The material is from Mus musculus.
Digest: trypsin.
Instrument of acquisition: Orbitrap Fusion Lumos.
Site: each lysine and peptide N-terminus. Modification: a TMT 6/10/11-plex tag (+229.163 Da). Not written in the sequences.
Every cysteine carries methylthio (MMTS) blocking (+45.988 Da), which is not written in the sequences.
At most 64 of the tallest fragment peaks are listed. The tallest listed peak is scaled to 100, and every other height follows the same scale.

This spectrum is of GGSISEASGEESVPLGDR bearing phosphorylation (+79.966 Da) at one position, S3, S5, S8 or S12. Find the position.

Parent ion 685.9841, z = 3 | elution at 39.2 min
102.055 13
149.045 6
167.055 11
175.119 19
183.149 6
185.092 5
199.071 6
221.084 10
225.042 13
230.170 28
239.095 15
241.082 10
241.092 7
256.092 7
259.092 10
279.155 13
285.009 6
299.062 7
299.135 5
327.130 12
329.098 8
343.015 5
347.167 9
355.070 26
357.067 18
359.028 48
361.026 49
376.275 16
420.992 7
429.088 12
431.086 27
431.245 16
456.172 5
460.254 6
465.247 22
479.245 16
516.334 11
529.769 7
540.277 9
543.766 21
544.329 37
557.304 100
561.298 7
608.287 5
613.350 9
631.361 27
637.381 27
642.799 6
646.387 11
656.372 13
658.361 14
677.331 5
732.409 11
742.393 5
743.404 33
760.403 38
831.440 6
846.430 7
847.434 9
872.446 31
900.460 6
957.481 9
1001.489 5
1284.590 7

Localized to S8: GGSISEAS(ph)GEESVPLGDR. The ion evidence from b5 at 631.361, b6 at 760.403 and b7 at 831.440 matches a modified S8 and not a modification on S5. When tested against y7 at 743.404, y8 at 872.446 and y9 at 1001.489, the placement at S8 holds and the placement at S12 does not. The assignment to S8 agrees with b4 at 544.329, b5 at 631.361 and b6 at 760.403, while the assignment to S3 does not.

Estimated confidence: 99%
Fragment annotation:
- 175.119: y1
- 347.167: y3
- 460.254: y4
- 557.304: y5
- 279.155: y5^2
- 656.372: y6
- 743.404: y7
- 872.446: y8
- 1001.489: y9
- 431.245: b3
- 544.329: b4
- 631.361: b5
- 760.403: b6
- 831.440: b7
- 540.277: y5-17
- 613.350: b5-18
- 742.393: b6-18
- 900.460: b8-98
- 957.481: b9-98
- 516.334: a4
- 732.409: a6
- 241.082: int(EE-18)
- 259.092: int(EE)
- 102.055: imm(E)
- 230.170: intact tag